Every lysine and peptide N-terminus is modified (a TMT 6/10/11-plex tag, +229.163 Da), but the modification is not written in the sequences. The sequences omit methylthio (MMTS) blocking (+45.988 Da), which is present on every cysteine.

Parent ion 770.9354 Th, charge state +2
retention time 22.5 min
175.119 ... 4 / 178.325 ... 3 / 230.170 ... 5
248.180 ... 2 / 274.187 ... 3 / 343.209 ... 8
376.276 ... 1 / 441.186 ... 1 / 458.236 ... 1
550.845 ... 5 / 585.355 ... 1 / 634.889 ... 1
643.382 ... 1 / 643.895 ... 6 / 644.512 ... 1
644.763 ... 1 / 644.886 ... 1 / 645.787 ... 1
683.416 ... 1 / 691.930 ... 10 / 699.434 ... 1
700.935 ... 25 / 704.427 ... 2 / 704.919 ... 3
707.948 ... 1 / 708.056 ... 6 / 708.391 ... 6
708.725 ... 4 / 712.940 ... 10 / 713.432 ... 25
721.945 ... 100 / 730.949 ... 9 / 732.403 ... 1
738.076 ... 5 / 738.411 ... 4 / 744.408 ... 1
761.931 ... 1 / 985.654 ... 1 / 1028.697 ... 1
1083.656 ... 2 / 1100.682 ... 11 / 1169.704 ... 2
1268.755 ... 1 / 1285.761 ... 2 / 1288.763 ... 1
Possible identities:
#1 LKREDS[+79.9663]VR | 0.99
Mods: phosphorylation on S6
Chemical formula: C57[13C]8H116N17[15N]2O21P
Theoretical neutral mass: 1539.8540 Da
Matched intensity: 52%
Cleavages seen: 4 of 7
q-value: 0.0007
Protein's organism: Mus musculus
Residues whose order the peaks leave open: L1-E4
Peaks accounted for:
ion	m/z
y(1)	175.119
y(2)	274.187
y(3)	441.186
b(4)	985.654
b(5)	1100.682
b(5)++	550.845
y(3)-H3PO4	343.209
y(4)-H3PO4	458.236
b(5)-NH3	1083.656
b(6)-H3PO4	1169.704
b(6)-H3PO4++	585.355
b(7)-H3PO4++	634.889
p-H3PO4++	721.945
p-H2O++	761.931
whole tag	230.170

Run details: The sample derives from Mus musculus. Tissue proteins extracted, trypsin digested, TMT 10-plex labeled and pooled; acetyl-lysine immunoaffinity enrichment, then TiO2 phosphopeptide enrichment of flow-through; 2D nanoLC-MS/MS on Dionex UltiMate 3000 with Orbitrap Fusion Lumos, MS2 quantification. Conditions of this sample: strain: C57BL/6J; material: quadriceps muscle; extract: TiO2 phosphopeptide enrichment (acetyl-lysine flow-through); sex: male; mixed groups: young, aged, aged + Corylin, pooled reference. Proteins were proteolysed with trypsin. Instrument | Orbitrap Fusion Lumos.